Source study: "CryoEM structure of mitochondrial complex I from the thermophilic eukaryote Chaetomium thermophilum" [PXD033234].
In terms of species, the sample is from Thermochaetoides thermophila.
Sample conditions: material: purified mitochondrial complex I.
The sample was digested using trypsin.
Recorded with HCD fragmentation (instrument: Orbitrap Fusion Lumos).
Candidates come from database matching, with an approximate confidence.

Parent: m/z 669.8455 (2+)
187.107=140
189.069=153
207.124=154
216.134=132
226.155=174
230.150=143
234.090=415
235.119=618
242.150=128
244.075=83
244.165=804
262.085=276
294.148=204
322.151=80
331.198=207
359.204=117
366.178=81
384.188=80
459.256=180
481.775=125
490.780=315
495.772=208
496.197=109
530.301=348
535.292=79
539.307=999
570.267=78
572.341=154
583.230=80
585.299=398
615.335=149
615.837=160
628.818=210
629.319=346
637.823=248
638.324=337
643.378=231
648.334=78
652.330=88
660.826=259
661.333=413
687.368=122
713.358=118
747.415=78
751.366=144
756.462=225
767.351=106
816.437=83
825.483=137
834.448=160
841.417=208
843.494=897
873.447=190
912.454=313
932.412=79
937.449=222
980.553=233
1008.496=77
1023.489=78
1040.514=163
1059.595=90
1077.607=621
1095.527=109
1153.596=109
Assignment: C[Carbamidomethyl]TPHSIALGASPK (confidence 99%)
Chemical formula: C57H95N17O18S
Error: +0.2 ppm
Bond coverage: 10 of 12
Source protein: Acetyl-CoA hydrolase (CTHT_0015140, G0S1X1)
Protein's organism: Chaetomium thermophilum
Fragment ions:
* 244.165 = y2
* 331.198 = y3
* 459.256 = y5
* 572.341 = y6
* 643.378 = y7
* 756.462 = y8
* 843.494 = y9
* 980.553 = y10
* 490.780 = y10++
* 1077.607 = y11
* 539.307 = y11++
* 262.085 = b2
* 496.197 = b4
* 583.230 = b5
* 767.351 = b7
* 937.449 = b9
* 1008.496 = b10
* 1095.527 = b11
* 226.155 = y2-H2O
* 825.483 = y9-H2O
* 481.775 = y10-H2O++
* 1059.595 = y11-H2O
* 530.301 = y11-H2O++
* 244.075 = b2-H2O
* 234.090 = a2
* 661.333 = prec-NH3++
* 207.124 = int PH-CO
* 235.119 = int PH
* 242.150 = int ALG
* 322.151 = int PHS
Probable co-eluting peptide: SVLQAQQPEPSR (2+, m/z 670.35): b2 187.107, y3 359.204, y5 585.299, y6 713.358, y7 841.417, y8 912.454, y9 1040.514, y10 1153.596